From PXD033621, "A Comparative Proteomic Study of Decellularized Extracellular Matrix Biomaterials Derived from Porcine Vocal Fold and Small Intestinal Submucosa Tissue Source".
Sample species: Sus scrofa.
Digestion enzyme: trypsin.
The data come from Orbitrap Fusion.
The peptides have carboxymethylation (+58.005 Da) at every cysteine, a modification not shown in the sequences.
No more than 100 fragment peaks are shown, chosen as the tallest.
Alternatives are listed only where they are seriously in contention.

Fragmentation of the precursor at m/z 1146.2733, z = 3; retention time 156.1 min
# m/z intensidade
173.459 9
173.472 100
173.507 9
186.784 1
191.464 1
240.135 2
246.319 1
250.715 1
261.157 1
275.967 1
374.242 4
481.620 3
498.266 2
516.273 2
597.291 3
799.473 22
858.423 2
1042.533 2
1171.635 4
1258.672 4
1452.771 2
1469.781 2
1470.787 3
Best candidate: EATTLAN[+0.9840]GVLASLNLPAAIEDISGDTVPQSILNK - probable, 85%; else something unlisted - unlikely, 15%
Modified residues: deamidation on N7; Monoisotopic mass: 3435.7985 Da; Backbone bonds with an ion: 9 of 33; Order not shown by the fragments: E1-L5, A6-V9, L10-A11, S12-L15, P16-I22, G24-V27, P28-I31, N33-K34
Peak annotations: 240.14 [internal PAA], 261.16 [y2], 374.24 [y3], 498.27 [b5-H2O], 516.27 [b5], 597.29 [internal PAAIED], 799.47 [y7], 858.42 [b9], 1042.53 [b11], 1171.64 [y11], 1258.67 [y12], 1452.77 [b15-NH3], 1469.78 [b15], 1470.79 [b15 isotope]